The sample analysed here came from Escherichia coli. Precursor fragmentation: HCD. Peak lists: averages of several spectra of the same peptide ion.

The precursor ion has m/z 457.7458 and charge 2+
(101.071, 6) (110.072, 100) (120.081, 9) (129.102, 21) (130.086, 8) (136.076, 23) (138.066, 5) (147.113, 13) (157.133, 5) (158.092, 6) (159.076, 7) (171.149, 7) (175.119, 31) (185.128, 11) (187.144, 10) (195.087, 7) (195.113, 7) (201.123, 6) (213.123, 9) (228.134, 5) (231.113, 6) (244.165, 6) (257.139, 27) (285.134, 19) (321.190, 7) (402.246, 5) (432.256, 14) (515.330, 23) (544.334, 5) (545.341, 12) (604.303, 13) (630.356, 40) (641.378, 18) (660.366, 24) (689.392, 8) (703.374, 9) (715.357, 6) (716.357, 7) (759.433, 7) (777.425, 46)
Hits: {"HFDLAGVR": "firm, 99%"}
PTMs: none
Chemical formula: C41H63N13O11
Monoisotopic mass: 913.4770 Da
Intensity explained: 55%
Bond coverage: 5 of 7
From protein: Moderate conductance mechanosensitive channel YbiO (ybiO, P75783)
Species: Escherichia coli
Order not shown by the fragments: A5-V7
Assigned peaks:
175.119,y1
402.246,y4
515.330,y5
630.356,y6
777.425,y7
285.134,b2
158.092,y1-NH3
257.139,a2
157.133,int LA-CO
185.128,int LA
228.134,int AGV
110.072,H immonium
120.081,F immonium